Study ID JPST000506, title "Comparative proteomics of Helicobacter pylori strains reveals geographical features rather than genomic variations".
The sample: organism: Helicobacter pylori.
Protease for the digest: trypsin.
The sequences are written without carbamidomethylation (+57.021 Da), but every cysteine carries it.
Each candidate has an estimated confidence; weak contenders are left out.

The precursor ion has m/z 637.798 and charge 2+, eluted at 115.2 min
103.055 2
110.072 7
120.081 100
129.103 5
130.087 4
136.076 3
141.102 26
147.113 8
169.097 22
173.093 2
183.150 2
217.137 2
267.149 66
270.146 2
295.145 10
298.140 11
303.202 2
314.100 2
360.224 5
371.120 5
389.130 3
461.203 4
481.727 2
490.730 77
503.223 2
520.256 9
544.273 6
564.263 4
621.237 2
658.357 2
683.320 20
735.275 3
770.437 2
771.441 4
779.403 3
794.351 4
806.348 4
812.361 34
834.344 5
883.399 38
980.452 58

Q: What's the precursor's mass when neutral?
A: Multiplying (m/z − 1.00728) by 2 gives a neutral mass of 1273.581 Da.

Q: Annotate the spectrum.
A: 147.113 y1, 303.202 y3, 360.224 y4, 520.256 y5, 683.320 y6, 812.361 y7, 883.399 y8, 980.452 y9, 490.730 y9^2, 564.263 y10^2, 295.145 b2, 129.103 y1-H2O, 130.087 y1-NH3, 503.223 y5-NH3, 794.351 y7-H2O, 481.727 y9-H2O^2, 267.149 a2, 141.102 internal PA-CO, 169.097 internal PA, 298.140 internal PAE, 461.203 internal PAEY, 621.237 internal PAEYC, 120.081 F immonium, 136.076 Y immonium

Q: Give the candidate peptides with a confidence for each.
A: FFPAEYCGGVK
Confidence: confident, 99%

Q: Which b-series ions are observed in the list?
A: b2.

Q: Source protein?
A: 2-dehydro-3-deoxy-phosphogluconate aldolase (EC547_06815, A0AB37UYU1, Helicobacter pylori), residues 131 to 141; the same sequence is also encoded elsewhere (other genes: 32).

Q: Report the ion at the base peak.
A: You are looking at F immonium at m/z 120.081, which corresponds to the immonium ion of phenylalanine.

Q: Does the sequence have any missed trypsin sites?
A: Zero missed sites.